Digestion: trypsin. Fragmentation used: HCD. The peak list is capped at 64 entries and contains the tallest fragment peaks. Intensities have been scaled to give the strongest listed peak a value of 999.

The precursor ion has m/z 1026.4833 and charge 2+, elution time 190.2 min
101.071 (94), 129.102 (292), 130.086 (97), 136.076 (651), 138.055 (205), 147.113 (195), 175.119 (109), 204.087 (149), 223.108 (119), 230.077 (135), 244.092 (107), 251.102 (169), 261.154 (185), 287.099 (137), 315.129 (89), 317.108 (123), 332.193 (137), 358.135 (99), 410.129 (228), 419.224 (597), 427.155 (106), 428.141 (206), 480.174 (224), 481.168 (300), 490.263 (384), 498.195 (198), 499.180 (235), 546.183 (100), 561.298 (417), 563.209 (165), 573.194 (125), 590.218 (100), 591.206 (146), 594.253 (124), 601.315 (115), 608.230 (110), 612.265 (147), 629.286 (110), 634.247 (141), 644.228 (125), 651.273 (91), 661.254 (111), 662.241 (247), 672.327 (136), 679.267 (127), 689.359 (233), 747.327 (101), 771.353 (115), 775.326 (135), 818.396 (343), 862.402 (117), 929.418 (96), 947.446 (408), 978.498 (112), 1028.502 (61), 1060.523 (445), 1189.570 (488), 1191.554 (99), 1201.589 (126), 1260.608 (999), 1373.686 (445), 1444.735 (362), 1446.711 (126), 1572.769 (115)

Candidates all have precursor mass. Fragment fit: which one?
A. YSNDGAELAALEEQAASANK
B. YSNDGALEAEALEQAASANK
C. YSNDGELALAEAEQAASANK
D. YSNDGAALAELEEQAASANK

It is D, YSNDGAALAELEEQAASANK. Matches (b and y ions) = 15 for A, 13 for B, 11 for C and 19 for D.

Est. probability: 99%
Fragment ions:
immonium Q: 101.07
y1-H2O: 129.10
y1-NH3: 130.09
immonium Y: 136.08
y1: 147.11
a2: 223.11
internal ND: 230.08
internal DGA: 244.09
b2: 251.10
y2: 261.15
internal NDG: 287.10
internal DGAA: 315.13
internal SND: 317.11
y3: 332.19
internal NDGA: 358.14
y4: 419.22
b4: 480.17
y5: 490.26
y6: 561.30
b6-H2O: 590.22
b6-NH3: 591.21
b6: 608.23
a7: 651.27
b7-H2O: 661.25
b7-NH3: 662.24
y7-NH3: 672.33
b7: 679.27
y7: 689.36
b8-NH3: 775.33
y8: 818.40
y9-H2O: 929.42
y9: 947.45
y10: 1060.52
y11: 1189.57
y12: 1260.61
y13: 1373.69
y14: 1444.74
y16: 1572.77